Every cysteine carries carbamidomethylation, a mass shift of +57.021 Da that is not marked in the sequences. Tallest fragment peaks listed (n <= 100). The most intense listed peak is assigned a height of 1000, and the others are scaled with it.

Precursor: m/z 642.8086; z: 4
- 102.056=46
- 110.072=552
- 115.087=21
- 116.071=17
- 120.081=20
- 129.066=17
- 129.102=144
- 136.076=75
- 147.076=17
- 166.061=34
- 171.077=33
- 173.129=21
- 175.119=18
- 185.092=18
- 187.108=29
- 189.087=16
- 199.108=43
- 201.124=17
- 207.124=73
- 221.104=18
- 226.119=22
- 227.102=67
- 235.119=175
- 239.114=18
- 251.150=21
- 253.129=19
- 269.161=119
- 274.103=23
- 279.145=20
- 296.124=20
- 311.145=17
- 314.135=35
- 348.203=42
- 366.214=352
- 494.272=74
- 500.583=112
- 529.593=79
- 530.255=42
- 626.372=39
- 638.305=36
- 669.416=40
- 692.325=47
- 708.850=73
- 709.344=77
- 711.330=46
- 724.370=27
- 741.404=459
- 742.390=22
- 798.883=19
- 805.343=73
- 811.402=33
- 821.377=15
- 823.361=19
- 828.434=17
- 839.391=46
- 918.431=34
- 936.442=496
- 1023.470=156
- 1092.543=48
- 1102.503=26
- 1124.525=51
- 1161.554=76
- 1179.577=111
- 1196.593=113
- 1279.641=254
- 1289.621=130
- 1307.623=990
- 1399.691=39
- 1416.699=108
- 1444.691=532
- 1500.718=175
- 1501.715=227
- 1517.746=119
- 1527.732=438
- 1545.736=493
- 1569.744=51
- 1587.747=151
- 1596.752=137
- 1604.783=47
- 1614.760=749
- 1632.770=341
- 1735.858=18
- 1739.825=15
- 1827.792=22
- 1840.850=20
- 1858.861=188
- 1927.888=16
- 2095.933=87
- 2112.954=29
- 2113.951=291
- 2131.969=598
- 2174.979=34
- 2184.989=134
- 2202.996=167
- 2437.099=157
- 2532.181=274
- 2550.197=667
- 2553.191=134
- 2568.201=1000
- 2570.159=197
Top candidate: IRRAEDSYTSQHTSPESEGAPHL [99%]
PTMs: none | Elemental formula: C107H166N34O40 | Calculated monoisotopic mass: 2567.2001 Da | Share of listed intensity explained: 76% | Backbone bonds with an ion: 16 of 22 | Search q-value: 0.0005 | Protein: Epidermal growth factor receptor kinase substrate 8-like protein 2 (Eps8l2, Q99K30) | Residues: 707-729 | Protein's organism: Mus musculus | Measured neutral mass: 2567.205 Da | Residues the ladder does not order: I1-E5, Y8-T9, S17-E18
Fragment ions:
* 269.161 = y2
* 366.214 = y3
* 494.272 = y5
* 839.391 = y8
* 936.442 = y9
* 1023.470 = y10
* 1124.525 = y11
* 1827.792 = y17
* 626.372 = b5
* 741.404 = b6
* 828.434 = b7
* 1092.543 = b9
* 1179.577 = b10
* 1307.623 = b11
* 1444.691 = b12
* 1545.736 = b13
* 1632.770 = b14
* 1858.861 = b16
* 692.325 = b18+++
* 2131.969 = b19
* 711.330 = b19+++
* 2202.996 = b20
* 2437.099 = b22
* 251.150 = y2-H2O
* 348.203 = y3-H2O
* 821.377 = y8-H2O
* 918.431 = y9-H2O
* 724.370 = b6-NH3
* 811.402 = b7-NH3
* 1161.554 = b10-H2O
* 1289.621 = b11-H2O
* 1527.732 = b13-H2O
* 1614.760 = b14-H2O
* 1840.850 = b16-H2O
* 1927.888 = b17-H2O
* 2113.951 = b19-H2O
* 2184.989 = b20-H2O
* 1279.641 = a11
* 1416.699 = a12
* 1517.746 = a13
* 1604.783 = a14
* 638.305 = precursor-H2O++++
* 2568.201 = precursor
* 129.066 = internal-GA
* 171.077 = internal-TS-H2O
* 185.092 = internal-SP
* 189.087 = internal-TS
* 199.108 = internal-PE-CO
* 207.124 = internal-PH-CO
* 221.104 = internal-HT-H2O
* 226.119 = internal-GAP
* 227.102 = internal-PE
* 235.119 = internal-PH
* 239.114 = internal-HT
* 274.103 = internal-SEG
* 296.124 = internal-SPE-H2O
* 314.135 = internal-SPE
* 102.056 = Imm-E
* 110.072 = Imm-H
* 136.076 = Imm-Y

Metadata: Biological source: Mus musculus. No protease digestion was performed before the peptides were measured. Note that the instrument was Q Exactive.